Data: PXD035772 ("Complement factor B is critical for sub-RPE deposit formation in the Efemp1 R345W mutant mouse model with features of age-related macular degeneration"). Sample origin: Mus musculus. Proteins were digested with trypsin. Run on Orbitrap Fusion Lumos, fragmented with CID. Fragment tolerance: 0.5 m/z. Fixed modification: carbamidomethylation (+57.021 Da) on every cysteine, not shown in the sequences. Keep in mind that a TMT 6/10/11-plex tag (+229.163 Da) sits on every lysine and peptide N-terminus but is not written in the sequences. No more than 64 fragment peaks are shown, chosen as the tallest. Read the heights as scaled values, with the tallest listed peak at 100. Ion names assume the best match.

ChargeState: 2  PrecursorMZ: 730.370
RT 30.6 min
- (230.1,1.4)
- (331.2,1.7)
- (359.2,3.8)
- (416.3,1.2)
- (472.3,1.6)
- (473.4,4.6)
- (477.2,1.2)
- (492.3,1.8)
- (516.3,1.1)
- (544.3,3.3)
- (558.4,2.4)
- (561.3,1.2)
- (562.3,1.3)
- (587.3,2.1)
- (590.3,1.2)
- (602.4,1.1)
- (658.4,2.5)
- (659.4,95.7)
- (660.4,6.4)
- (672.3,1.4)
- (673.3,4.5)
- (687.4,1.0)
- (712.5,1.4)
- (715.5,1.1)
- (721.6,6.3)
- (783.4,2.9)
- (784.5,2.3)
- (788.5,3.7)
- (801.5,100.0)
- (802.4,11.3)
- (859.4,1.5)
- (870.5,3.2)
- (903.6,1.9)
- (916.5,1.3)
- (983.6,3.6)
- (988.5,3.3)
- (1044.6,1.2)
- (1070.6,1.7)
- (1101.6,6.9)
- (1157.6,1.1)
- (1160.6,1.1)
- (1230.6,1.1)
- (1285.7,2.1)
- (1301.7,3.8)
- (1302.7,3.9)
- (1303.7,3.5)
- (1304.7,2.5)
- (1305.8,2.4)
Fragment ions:
| m/z | ion |
|---|---|
| 477.2 | y5 |
| 801.5 | y8 |
| 1101.6 | y11 |
| 359.2 | b1 |
| 416.3 | b2 |
| 544.3 | b3 |
| 659.4 | b4 |
| 870.5 | b6 |
| 983.6 | b7 |
| 1070.6 | b8 |
| 1157.6 | b9 |
| 1285.7 | b11 |
| 783.4 | y8-18 |
| 721.6 | precursor-18(2+) |
| 660.4 | b4+i |
| 802.4 | y8+i |
Top hit: EGQDPNLSSAGR
Assignment confidence: 99%
Calculated monoisotopic mass: 1458.7266 Da; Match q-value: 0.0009; Protein: Papilin (Papln, Q9EPX2); Position in protein: 591-602; Observed mass: 1458.725 Da